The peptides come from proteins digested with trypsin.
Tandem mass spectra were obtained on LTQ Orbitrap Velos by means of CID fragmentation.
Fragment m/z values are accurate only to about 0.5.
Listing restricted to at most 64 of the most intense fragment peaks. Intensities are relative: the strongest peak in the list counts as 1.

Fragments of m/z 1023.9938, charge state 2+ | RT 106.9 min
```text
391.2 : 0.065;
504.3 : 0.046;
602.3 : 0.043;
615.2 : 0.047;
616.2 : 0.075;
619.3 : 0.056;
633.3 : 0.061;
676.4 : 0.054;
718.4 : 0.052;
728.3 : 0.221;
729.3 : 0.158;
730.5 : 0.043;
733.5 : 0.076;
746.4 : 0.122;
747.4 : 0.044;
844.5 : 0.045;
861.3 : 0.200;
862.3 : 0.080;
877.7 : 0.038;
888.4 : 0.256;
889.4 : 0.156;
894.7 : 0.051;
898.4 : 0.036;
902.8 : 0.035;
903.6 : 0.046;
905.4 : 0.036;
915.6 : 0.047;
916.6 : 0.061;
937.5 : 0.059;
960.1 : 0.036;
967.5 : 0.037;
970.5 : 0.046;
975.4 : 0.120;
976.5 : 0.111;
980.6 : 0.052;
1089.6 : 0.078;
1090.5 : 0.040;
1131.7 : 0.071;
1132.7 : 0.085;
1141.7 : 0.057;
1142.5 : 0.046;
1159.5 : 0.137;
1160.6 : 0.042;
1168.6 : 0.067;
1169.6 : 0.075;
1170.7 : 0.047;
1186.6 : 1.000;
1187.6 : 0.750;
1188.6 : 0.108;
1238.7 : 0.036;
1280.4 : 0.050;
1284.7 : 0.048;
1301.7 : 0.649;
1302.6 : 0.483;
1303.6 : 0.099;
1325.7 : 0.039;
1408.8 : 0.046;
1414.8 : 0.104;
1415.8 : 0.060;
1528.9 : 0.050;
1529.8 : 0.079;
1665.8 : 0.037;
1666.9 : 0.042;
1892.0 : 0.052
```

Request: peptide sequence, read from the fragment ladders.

At charge 2+, a precursor m/z of 1023.9938 gives a neutral mass of 2045.973 Da.

y ladder from the C-terminus, baseline water + proton = 19.018:
y? 676.4: +657.4 = a gap that this step does not resolve
y? 888.4: +212.0 = possibly D + P, or L/I + V
y? 975.4: +87.0 = S
y? 1089.6: +114.2 = N
y? 1186.6: +97.0 = P
y? 1301.7: +115.1 = D
y? 1414.8: +113.1 = L/I
y? 1528.9: +114.1 = N
From the last y ion to the whole peptide (MH+): 518.1 = a gap that this step does not resolve

b fragments, read from the N-terminus, starting with one proton (1.007):
b? 633.3: +632.3 = a gap that this step does not resolve
b? 746.4: +113.1 = L/I
b? 861.3: +114.9 = D
b? 1159.5: +298.2 = a gap that this step does not resolve
b? 1665.8: +506.3 = a gap that this step does not resolve
b? 1892.0: +226.2 = possibly E + P, or L/I + L/I
What remains between the final b ion and the whole peptide (MH+, less water)? 137.0 = H

Across the two ladders, b 1665.8 to the complement of y 676.4: 294.2 = possibly F + F, or F + M(+15.99), or M + Y, or M(+15.99) + M(+15.99)

Sequence with mass gaps: <518.1>NLDPNS<212.0><294.2><226.2>H. L = Leu or Ile.

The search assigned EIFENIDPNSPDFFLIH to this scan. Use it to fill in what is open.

The gap of 518.1 is EIFE, calculated 518.238.
The gap of 212.0 is PD, calculated 212.080.
The gap of 294.2 is FF, calculated 294.137.
The gap of 226.2 is LI, calculated 226.168.
Total: 2045.973 Da calculated, 2045.973 Da from the precursor.

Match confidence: near certain, 99%
Annotated peaks:
1186.6 y10
1187.6 y10 iso1
1301.7 y11
1302.6 y11 iso1
888.4 y7
728.3 b6-H2O
861.3 b7
889.4 y7 iso1
1159.5 b10
746.4 b6
975.4 y8
1414.8 y12
862.3 b7 iso1
1089.6 y9
616.2 b5-NH3
1169.6 y10-NH3
1168.6 y10-H2O
633.3 b5
1415.8 y12 iso1
676.4 y5
718.4 a6
1892.0 b16
1528.9 y13
1284.7 y11-NH3
615.2 b5-H2O
1170.7 y10-NH3 iso1
844.5 b7-NH3
747.4 b6 iso1
1666.9 b14 iso1
1160.6 b10 iso1
1090.5 y9 iso1
1665.8 b14
1238.7 b11-H2O
902.8 y15++